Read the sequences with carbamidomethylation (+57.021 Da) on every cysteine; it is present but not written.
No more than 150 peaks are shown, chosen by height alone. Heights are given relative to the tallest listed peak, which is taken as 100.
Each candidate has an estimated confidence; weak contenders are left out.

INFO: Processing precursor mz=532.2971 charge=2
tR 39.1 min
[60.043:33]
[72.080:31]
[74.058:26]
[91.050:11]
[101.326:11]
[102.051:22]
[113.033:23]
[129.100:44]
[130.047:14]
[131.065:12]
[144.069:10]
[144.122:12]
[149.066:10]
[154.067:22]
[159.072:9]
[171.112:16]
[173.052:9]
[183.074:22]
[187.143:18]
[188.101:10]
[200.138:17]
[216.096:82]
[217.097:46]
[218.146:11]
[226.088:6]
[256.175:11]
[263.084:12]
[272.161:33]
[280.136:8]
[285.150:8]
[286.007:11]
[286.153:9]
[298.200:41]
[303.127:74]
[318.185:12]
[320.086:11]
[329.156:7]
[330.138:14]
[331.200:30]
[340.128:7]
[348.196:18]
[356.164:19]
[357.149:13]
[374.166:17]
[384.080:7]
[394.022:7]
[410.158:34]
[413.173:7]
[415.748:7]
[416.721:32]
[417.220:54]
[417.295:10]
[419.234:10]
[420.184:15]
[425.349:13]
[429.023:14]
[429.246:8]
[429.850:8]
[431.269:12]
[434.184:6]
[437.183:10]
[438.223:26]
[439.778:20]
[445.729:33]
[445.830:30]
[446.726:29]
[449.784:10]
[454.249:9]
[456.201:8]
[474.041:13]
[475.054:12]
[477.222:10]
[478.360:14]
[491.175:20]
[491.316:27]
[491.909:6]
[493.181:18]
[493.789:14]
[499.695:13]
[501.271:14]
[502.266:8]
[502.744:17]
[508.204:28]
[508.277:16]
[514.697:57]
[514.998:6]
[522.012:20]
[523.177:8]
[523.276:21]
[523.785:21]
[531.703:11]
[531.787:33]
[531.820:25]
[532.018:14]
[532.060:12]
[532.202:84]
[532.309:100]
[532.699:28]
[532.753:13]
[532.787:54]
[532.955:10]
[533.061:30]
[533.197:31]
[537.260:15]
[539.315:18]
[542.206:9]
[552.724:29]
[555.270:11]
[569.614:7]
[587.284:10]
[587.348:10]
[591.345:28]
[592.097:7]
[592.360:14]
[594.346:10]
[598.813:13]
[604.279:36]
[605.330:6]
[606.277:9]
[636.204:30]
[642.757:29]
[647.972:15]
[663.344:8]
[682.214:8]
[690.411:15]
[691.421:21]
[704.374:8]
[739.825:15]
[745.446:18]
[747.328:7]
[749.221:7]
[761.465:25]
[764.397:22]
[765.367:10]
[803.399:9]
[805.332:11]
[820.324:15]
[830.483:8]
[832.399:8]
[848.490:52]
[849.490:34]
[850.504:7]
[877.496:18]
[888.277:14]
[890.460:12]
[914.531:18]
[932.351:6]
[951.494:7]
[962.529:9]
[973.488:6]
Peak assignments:
331.200: y_3
591.345: y_5
690.411: y_6
761.465: y_7
848.490: y_8
962.529: y_9
216.096: b_2
303.127: b_3
374.166: b_4
830.483: y_8-H2O
415.748: y_8-H2O 2+
356.164: b_4-H2O
456.201: b_5-NH3
803.399: b_8-NH3
188.101: a_2
523.276: precursor-H2O 2+
523.785: precursor-NH3 2+
60.043: Imm-S
72.080: Imm-V
849.490: y_8 13C
ID: TNSAVFLSPK
Estimated probability: 99%
Mods: none; Molecular formula: C48H78N12O15; Calculated monoisotopic mass: 1062.5710 Da; Mass error: +8.2 ppm; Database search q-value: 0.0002; Source protein: Stress up-regulated Nod 19 protein (L484_011609, W9RA86); Measured neutral mass: 1062.580 Da; Order not fixed by the main ion series: F6-L7, S8-K10

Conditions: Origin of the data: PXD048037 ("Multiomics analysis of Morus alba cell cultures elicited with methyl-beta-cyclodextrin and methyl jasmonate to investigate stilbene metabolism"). The sample under study is from Morus alba. Digestion was done with trypsin. Acquisition: CID on 6550 iFunnel Q-TOF LC/MS.